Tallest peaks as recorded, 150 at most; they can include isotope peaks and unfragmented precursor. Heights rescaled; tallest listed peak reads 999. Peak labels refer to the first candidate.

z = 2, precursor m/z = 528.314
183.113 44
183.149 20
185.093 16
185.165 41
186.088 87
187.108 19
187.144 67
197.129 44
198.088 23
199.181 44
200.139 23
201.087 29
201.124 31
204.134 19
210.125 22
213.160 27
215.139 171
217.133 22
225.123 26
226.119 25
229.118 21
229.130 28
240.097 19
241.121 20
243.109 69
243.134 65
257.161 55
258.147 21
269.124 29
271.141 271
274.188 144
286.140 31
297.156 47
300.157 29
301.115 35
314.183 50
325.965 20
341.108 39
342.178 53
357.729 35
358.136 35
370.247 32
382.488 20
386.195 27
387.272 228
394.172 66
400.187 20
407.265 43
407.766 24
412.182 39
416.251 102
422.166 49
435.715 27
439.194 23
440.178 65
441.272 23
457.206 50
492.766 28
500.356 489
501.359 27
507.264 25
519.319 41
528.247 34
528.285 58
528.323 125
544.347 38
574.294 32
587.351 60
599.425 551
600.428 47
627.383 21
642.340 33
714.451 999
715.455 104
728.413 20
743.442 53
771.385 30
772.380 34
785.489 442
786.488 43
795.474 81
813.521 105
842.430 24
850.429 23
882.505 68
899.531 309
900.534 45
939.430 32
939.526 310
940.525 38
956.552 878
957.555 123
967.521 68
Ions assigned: 274.188: y(2) +VR | 387.272: y(3) +L | 500.356: y(4) +L | 599.425: y(5) +V | 714.451: y(6) +D | 357.729: y(6)^2 | 785.489: y(7) +A | 899.531: y(8) +N | 956.552: y(9) +G | 271.141: b(3) +VGN | 342.178: b(4) +A | 457.206: b(5) +D | 257.161: y(2)-17 | 370.247: y(3)-17 | 882.505: y(8)-17 | 939.526: y(9)-17 | 439.194: b(5)-18 | 440.178: b(5)-17 | 314.183: a(4) | 185.165: internal VL-28 | 186.088: internal NA | 213.160: internal VL | 243.109: internal GNA | 286.140: internal ADV | 301.115: internal NAD | 358.136: internal GNAD | 441.272: internal DVLL | 501.359: y(4)+i | 600.428: y(5)+i | 715.455: y(6)+i | 786.488: y(7)+i | 900.534: y(8)+i | 940.525: y(9)-17+i | 957.555: y(9)+i
Top candidate: VGNADVLLVR
ID confidence: 0.99
Lower-ranked matches: none close
Matched intensity: 71%
Bond coverage: 8 of 9
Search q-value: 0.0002
Protein: Chlorophyllide reductase, BchY subunit (bchY, Q8KBG1)

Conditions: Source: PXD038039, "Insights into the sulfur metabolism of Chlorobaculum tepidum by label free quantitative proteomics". Sample origin: Chlorobaculum tepidum TLS. Conditions of this sample: material: extracellular sulfur globules; time: 40 hours post incubation. Digested with trypsin. The fragments were produced by HCD.